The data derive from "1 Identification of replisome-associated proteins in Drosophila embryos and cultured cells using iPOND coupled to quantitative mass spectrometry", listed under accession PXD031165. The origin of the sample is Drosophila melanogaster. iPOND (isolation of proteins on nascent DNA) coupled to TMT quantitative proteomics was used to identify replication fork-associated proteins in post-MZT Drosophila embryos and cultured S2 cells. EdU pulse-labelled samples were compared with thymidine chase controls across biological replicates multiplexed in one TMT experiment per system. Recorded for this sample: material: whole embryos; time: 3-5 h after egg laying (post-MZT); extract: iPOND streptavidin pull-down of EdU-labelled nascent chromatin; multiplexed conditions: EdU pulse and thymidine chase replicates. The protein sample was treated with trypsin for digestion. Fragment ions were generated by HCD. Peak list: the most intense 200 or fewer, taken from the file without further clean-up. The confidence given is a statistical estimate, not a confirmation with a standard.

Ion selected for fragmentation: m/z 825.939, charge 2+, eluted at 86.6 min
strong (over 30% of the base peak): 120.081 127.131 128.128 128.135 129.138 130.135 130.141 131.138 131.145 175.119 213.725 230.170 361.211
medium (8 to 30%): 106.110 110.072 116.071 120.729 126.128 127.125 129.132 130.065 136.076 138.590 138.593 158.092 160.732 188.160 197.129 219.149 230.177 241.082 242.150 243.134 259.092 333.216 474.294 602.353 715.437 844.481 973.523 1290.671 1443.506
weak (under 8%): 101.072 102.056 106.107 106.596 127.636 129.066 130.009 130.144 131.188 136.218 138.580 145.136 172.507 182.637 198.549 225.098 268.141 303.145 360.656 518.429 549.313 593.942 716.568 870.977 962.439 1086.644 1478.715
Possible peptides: {"[TMT6plex]-MLQIEEEFVQR": "99%"}
Modifications: a TMT 6/10/11-plex tag on the N-terminus
Formula: C70[13C]4H120N17[15N]O22S
Calculated monoisotopic mass: 1649.8650 Da
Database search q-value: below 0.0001
Protein match: T-complex protein 1 subunit gamma (CCT3, P48605)
Protein's organism: Drosophila melanogaster
Residues the ladder does not order: F8-Q10
Explained peaks: 101.072 (imm. Q) | 102.056 (imm. E) | 120.081 (imm. F) | 126.128 (reporter ion) | 127.125 (reporter ion) | 127.131 (reporter ion) | 128.128 (reporter ion) | 128.135 (reporter ion) | 129.132 (reporter ion) | 129.138 (reporter ion) | 130.135 (reporter ion) | 130.141 (reporter ion) | 130.144 (reporter ion) | 131.138 (reporter ion) | 131.145 (reporter ion) | 158.092 (y1-NH3) | 175.119 (y1) | 230.170 (tag ion) | 333.216 (a1) | 361.211 (b1) | 474.294 (b2) | 549.313 (y4) | 602.353 (b3) | 715.437 (b4) | 844.481 (b5) | 973.523 (b6) | 1290.671 (y10)